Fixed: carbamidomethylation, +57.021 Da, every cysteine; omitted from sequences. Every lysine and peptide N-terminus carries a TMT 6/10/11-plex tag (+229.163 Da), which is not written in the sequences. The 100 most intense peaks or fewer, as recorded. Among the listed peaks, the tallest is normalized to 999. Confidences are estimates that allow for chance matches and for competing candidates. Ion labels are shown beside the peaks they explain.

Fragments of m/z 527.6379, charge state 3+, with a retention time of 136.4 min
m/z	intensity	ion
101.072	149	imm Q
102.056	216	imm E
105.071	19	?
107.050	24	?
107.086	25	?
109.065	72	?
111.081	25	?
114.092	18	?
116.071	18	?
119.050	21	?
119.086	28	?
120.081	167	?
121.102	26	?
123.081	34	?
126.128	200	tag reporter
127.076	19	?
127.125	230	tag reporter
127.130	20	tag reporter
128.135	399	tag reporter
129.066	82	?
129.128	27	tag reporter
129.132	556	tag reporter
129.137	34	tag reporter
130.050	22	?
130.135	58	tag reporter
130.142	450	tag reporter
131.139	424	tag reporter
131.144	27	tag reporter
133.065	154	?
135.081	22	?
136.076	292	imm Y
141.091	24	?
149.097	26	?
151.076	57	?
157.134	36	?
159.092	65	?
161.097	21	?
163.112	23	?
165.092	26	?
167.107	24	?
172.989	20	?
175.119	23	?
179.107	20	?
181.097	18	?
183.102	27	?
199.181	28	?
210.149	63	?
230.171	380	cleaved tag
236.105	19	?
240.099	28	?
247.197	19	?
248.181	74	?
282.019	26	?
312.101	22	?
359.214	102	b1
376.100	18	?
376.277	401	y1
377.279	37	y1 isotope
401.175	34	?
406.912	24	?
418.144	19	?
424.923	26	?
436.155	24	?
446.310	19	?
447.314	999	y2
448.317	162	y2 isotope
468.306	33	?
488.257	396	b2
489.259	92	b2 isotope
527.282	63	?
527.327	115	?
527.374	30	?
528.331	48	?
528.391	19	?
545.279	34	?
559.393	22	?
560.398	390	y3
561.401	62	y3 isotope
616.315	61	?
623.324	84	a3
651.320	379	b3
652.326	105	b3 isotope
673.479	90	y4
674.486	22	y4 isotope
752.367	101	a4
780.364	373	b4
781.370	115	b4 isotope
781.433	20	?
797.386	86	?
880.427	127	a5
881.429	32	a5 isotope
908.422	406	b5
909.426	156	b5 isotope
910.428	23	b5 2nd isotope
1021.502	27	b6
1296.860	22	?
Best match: Q(deam)EYEQLIAK
ID confidence: near certain
Calculated mass: 1579.8863 Da
Precursor mass error: +3.5 ppm
Backbone bonds with an ion: 8 of 8
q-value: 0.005
Observed mass: 1579.892 Da

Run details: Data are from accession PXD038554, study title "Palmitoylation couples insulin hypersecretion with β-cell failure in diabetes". Sample: Mus musculus. Islet lysates blocked with MMTS, palmitoylated proteins captured on thiopropyl-sepharose with hydroxylamine cleavage (acyl-RAC), trypsin digested, TMT10plex labelled, nano-LC-MS/MS on Q Exactive HF. Experimental condition: material: pancreatic islets; extract: acyl-RAC palmitoylated protein enrichment. Peptides were generated by digestion with trypsin. Instrument | Q Exactive HF.